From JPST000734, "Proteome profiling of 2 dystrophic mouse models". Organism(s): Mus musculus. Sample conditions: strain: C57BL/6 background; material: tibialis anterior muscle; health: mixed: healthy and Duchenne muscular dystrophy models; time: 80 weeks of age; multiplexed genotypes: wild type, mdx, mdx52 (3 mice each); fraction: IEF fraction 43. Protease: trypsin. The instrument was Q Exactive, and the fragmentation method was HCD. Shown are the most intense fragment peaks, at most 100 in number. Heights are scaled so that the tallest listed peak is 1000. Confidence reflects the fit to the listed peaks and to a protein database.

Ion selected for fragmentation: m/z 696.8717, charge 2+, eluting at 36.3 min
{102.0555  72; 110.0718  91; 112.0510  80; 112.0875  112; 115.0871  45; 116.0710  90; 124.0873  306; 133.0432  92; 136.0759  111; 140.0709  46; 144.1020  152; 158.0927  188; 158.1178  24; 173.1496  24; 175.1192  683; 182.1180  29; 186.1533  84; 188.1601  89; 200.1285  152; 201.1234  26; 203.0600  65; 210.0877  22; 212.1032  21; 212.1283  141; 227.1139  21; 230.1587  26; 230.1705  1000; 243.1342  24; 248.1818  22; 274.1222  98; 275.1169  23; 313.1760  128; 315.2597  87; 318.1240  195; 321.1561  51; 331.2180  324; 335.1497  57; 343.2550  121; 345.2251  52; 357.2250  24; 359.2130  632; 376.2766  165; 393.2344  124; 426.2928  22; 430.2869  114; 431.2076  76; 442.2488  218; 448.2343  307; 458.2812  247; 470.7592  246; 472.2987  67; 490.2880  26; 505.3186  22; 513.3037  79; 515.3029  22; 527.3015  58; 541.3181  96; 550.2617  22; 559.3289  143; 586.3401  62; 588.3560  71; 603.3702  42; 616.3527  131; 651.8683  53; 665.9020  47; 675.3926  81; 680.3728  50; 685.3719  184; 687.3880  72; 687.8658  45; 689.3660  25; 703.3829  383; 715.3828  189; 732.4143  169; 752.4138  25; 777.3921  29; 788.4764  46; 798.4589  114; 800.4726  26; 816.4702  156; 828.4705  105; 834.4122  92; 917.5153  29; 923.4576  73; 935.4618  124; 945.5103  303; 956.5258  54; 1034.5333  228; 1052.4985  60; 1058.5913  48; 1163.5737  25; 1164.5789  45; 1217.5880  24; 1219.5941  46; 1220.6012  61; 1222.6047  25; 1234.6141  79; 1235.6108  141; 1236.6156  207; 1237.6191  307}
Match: [TMT6plex]-EVTGSIQ[Deamidated]LC[Carbamidomethyl]R (almost certain, 99%)
Precursor mass error: +0.5 ppm | Explained intensity: 56% | Bond coverage: 9 of 9 | Taxon: Mus musculus | Observed mass: 1391.729 Da | Stretches of unproven order: none
What each peak is:
- E immonium, 102.06
- R-NH3 immonium, 112.09
- C(cam) immonium, 133.04
- y(1)-NH3, 158.09
- y(1), 175.12
- internal VT, 201.12
- intact tag, 230.17
- internal IQ[Deamidated], 243.13
- internal LC[Carbamidomethyl], 274.12
- y(2)-NH3, 318.12
- a(1), 331.22
- y(2), 335.15
- b(1), 359.21
- a(2), 430.29
- y(3)-NH3, 431.21
- y(3), 448.23
- b(2), 458.28
- b(3)-H2O, 541.32
- b(3), 559.33
- a(4), 588.36
- b(4), 616.35
- a(5), 675.39
- b(5)-H2O, 685.37
- prec-H2O^2, 687.87
- b(5), 703.38
- y(6), 777.39
- a(6), 788.48
- b(6)-H2O, 798.46
- b(6), 816.47
- y(7), 834.41
- a(7), 917.52
- y(8), 935.46
- b(7), 945.51
- y(9), 1034.53
- b(8), 1058.59